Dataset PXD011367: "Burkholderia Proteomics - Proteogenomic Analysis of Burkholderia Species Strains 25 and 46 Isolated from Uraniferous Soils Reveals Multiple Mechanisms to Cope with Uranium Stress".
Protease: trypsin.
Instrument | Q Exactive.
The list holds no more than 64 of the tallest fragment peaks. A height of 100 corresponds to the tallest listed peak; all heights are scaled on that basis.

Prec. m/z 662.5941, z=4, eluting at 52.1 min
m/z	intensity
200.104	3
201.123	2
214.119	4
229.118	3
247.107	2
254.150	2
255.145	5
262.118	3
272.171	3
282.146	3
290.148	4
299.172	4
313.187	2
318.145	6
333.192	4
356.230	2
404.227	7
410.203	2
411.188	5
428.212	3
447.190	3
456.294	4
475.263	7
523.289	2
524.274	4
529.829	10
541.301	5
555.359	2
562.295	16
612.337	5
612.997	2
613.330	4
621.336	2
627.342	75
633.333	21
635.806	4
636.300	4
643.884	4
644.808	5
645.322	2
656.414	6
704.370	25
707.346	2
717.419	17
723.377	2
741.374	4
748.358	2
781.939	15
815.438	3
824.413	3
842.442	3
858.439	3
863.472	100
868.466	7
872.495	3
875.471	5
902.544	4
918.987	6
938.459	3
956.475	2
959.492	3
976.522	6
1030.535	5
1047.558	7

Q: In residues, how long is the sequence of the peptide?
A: Residues: 27.

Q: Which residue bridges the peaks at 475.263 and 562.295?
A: The gap amounts to 87.032; the matching residue is serine (S) at residue mass 87.032.

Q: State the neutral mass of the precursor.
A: Multiplying (m/z − 1.00728) by 4 gives a neutral mass of 2646.347 Da.

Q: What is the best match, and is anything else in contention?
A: QAVEIAETNFNAAAAVATK[+43.0058]AASAAASR, probable

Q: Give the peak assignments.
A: 333.192 is y3+, 404.227 is y4+, 475.263 is y5+, 562.295 is y6+, 633.333 is y7+, 704.370 is y8+, 875.471 is y9+, 976.522 is y10+, 1047.558 is y11+, 200.104 is b2+, 299.172 is b3+, 428.212 is b4+, 541.301 is b5+, 612.337 is b6+, 741.374 is b7+, 956.475 is b9+, 858.439 is y9-NH3+, 959.492 is y10-NH3+, 1030.535 is y11-NH3+, 282.146 is b3-NH3+, 410.203 is b4-H2O+, 411.188 is b4-NH3+, 523.289 is b5-H2O+, 824.413 is b8-H2O+, 938.459 is b9-H2O+, 214.119 is int AAA, 313.187 is int AAAV

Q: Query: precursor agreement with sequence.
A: The computed m/z is 662.5913; the error is therefore +4.2 ppm.

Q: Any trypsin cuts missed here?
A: None present.

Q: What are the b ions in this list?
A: b2, b3, b4, b5, b6, b7 and b9.

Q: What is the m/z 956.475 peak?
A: mz=956.475; ion=b9+; description=the first 9 residues (QAVEIAETN), charge 1+